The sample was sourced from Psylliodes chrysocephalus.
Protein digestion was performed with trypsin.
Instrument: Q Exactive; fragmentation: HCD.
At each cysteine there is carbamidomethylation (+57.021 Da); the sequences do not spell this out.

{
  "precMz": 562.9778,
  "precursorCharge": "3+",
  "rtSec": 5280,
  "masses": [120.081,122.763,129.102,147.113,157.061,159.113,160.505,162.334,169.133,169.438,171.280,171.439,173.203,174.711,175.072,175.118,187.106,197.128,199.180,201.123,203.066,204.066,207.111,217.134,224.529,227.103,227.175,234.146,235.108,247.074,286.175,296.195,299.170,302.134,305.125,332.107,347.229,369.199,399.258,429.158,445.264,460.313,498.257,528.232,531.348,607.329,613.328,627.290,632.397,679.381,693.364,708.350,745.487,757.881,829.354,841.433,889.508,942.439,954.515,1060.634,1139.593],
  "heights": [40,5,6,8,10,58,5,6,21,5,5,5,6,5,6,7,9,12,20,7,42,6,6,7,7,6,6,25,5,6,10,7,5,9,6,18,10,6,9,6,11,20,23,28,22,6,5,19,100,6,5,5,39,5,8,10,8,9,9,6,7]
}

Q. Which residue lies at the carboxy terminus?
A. Residue: lysine (K).

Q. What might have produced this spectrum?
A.
1. SDEPVVSDLITALLSK | 99%

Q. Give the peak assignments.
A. y6 (632.397) | internal VS-CO (159.113) | b2 (203.066) | y7 (745.487) | b5 (528.232) | y2 (234.146) | internal PVVSD (498.257) | y5 (531.348) | internal PV-CO (169.133) | internal LI-CO (199.180) | y4 (460.313) | b6 (627.290) | b3 (332.107) | internal PV (197.128) | y3 (347.229) | internal VVS (286.175) | b9 (942.439) | internal VSD (302.134) | internal VS (187.106) | internal LITA (399.258) | y1 (147.113) | b8 (829.354) | internal PVV (296.195) | internal LS (201.123) | a2 (175.072) | internal EP (227.103) | y10 (1060.634) | y1-H2O (129.102) | b4 (429.158) | internal LI (227.175)

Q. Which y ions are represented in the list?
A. y1, y2, y3, y4, y5, y6, y7 and y10.

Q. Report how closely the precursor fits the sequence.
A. Referenced to the computed m/z of 562.9769, the error is +1.7 ppm.

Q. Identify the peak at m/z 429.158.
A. It is b4 at m/z 429.158: the first 4 residues (SDEP), charge 1+.